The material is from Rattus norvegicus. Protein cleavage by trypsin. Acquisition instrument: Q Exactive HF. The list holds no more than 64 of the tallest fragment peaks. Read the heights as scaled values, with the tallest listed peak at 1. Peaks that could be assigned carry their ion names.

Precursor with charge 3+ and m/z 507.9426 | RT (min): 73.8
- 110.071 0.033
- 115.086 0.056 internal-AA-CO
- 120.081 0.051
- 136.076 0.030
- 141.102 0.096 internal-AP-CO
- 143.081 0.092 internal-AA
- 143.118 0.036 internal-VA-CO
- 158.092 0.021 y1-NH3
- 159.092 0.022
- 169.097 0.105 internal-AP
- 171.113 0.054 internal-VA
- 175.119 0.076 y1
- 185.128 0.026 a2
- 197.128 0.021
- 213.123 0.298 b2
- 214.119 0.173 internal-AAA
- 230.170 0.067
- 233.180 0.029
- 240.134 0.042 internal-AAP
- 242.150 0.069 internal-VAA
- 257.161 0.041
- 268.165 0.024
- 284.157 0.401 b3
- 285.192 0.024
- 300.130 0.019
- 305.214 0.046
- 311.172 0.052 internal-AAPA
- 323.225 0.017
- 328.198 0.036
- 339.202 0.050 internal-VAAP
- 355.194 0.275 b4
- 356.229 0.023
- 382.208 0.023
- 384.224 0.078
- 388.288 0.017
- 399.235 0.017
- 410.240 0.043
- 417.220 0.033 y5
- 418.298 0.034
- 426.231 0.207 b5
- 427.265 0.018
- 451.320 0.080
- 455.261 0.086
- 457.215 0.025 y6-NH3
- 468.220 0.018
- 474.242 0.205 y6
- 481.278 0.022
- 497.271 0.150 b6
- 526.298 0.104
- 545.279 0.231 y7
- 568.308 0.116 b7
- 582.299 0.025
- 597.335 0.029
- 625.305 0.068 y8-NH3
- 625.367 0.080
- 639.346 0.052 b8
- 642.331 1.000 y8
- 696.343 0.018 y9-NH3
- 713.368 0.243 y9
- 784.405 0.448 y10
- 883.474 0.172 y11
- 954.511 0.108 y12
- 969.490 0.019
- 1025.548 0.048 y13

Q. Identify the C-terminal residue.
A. That is arginine (R).

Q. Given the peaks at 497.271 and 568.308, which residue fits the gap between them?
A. A residue mass of 71.037, that of alanine (A), matches the observed gap of 71.037.

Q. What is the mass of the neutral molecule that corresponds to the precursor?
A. The m/z less the proton mass (1.00728), all multiplied by 3, is 1520.806 Da.

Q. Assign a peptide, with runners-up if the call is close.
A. [+42.0106]-AVAAAAAAVAAPAGGGGAR [0.99]

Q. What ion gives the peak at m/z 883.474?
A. It is y11 at m/z 883.474: the last 11 residues (VAAPAGGGGAR), charge 1+.

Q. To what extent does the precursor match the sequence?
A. Computed m/z 507.9426, giving 0.0 ppm error.